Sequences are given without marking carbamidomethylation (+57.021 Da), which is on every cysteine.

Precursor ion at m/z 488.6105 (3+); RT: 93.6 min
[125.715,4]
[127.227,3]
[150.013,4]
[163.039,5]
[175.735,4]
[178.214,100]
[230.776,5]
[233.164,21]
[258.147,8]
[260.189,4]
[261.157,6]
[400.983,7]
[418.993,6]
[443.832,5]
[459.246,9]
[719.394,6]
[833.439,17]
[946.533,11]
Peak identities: 233.164 [a2] | 833.439 [y6] | 946.533 [y7] | 459.246 [y3] | 719.394 [y5] | 261.157 [b2]
Assignment: FLSGIINFIHFR (prob. 90%)
Theoretical neutral mass: 1462.8085 Da | Intensity explained: 31% | From protein: Kinetochore protein Nuf2 (NUF2, Q9BZD4) | Species: Homo sapiens

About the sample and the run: Source organism: Homo sapiens. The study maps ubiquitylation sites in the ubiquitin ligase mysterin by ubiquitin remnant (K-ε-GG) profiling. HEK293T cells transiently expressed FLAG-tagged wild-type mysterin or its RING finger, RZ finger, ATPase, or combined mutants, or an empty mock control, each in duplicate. Experimental condition: strain: HEK293T; material: cells; genotype: mysterin RING finger and ATPase mutant (H4014N/K2426A/K2775A) overexpression; extract: K-ε-GG ubiquitin remnant peptide enrichment. Enzyme used for proteolysis: trypsin. Peptides were fragmented with HCD and the spectra were recorded on Orbitrap Fusion Lumos.